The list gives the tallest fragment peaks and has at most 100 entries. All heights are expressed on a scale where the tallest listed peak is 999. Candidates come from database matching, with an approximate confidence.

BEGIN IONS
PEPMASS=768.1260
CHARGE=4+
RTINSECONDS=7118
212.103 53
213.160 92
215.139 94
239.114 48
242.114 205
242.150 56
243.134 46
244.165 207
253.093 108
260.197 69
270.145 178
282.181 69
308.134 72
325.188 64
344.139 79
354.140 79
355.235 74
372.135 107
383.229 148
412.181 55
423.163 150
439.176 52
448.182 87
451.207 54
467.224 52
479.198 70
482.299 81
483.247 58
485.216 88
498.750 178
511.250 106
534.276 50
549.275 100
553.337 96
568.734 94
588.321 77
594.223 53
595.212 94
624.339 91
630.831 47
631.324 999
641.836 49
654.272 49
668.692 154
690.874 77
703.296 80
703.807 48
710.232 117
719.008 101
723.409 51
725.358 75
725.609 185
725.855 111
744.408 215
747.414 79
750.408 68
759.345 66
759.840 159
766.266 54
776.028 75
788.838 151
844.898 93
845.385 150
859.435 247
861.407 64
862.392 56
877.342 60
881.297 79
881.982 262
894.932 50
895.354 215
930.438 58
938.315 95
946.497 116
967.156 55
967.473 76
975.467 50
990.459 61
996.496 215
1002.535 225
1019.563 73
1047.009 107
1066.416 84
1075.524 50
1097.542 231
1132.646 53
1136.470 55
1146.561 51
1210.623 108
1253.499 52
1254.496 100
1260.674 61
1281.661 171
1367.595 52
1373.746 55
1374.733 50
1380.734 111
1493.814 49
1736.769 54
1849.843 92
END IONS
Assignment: GNP[Oxidation]GHDGDDGKP[Oxidation]GAP[Oxidation]GVIVAITHDIPGGC[Carbamidomethyl]IK (0.65)
Precursor neutral mass: 3068.475 Da
Peaks accounted for: {"y2": 260.197, "y5": 534.276, "y6": 631.324, "y7": 744.408, "y8": 859.435, "y9": 996.496, "y9++": 498.750, "y10": 1097.542, "y10++": 549.275, "y11": 1210.623, "y12": 1281.661, "y13": 1380.734, "y13++": 690.874, "y14": 1493.814, "y14++": 747.414, "y17++": 881.982, "y17+++": 588.321, "y20++": 1002.535, "y20+++": 668.692, "y29++++": 725.358, "b5": 479.198, "b6": 594.223, "b8": 766.266, "b9": 881.297, "b10": 938.315, "b11": 1066.416, "b14++": 654.272, "b17++": 788.838, "b18++": 845.385, "b20++": 930.438, "b24+++": 776.028, "a5": 451.207, "int PGG": 212.103, "int VI": 213.160, "int IT": 215.139, "int TH": 239.114, "int P[Oxidation]GA": 242.114, "int KP[Oxidation]": 242.150, "int HD": 253.093, "int P[Oxidation]GV": 270.145, "int P[Oxidation]GH": 308.134, "int IPGG": 325.188, "int THD": 354.140, "int PGGC[Carbamidomethyl]": 372.135, "int P[Oxidation]GVI": 383.229, "int P[Oxidation]GAP[Oxidation]G": 412.181, "int P[Oxidation]GHD": 423.163, "int ITHD": 467.224, "int P[Oxidation]GVIV": 482.299, "int PGGC[Carbamidomethyl]I": 485.216, "int P[Oxidation]GAP[Oxidation]GV": 511.250, "int P[Oxidation]GVIVA": 553.337, "int P[Oxidation]GHDGD": 595.212, "y29++++ 13C": 725.609, "y29++++ 13C2": 725.855}

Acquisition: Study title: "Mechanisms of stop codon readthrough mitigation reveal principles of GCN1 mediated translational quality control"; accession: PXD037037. Species listed for the study: Caenorhabditis elegans and Homo sapiens. Enzyme used for proteolysis: trypsin. Fragmentation: HCD; instrument: Q Exactive HF.